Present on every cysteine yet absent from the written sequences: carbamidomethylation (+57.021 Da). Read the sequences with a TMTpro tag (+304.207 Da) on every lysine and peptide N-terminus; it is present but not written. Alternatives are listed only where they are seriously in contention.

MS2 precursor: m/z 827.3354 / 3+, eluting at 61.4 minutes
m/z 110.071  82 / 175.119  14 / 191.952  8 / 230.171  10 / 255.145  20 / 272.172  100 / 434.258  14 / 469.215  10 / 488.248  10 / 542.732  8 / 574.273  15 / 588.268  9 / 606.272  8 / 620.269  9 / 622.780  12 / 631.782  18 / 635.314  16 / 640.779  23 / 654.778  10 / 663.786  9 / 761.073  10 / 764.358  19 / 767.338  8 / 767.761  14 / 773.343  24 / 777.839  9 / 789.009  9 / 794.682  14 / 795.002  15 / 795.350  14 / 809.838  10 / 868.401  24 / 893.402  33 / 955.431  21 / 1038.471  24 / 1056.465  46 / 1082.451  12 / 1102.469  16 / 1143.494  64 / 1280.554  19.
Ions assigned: [(175.119, "y1 +R"), (272.172, "y2 +P"), (488.248, "y4 +SE"), (635.314, "y5 +F"), (764.358, "y6 +E"), (893.402, "y7 +E"), (1056.465, "y8 +Y"), (1143.494, "y9 +S"), (1280.554, "y10 +H"), (640.779, "y10 2+"), (434.258, "b1 +E"), (255.145, "y2-NH3"), (631.782, "y10-H2O 2+"), (868.401, "b5-H3PO4"), (955.431, "b6-H3PO4"), (1102.469, "b7-H3PO4"), (620.269, "b8-H3PO4 2+"), (663.786, "b9-H3PO4 2+"), (809.838, "b11-H3PO4 2+"), (794.682, "prec-H3PO4 3+"), (110.071, "Imm-H")]
Proposed peptides:
1. ES(ph)YSDSM(ox)HSYEEFSEPR: low
2. ESYS(ph)DSM(ox)HSYEEFSEPR: very low
3. ESYSDS(ph)M(ox)HSYEEFSEPR: very low
Positional isomers that this scan does not fully resolve.
Protein match: Protein unc-13 homolog A (Unc13a, Q4KUS2)
Position in protein: 236-252
Organism: Mus musculus

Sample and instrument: The sample comes from Mus musculus. Experimental condition: material: whole brain; time: postnatal day 21; extract: phosphopeptide immunoaffinity enrichment. The peptides come from proteins digested with trypsin. Setup: Orbitrap Fusion, HCD.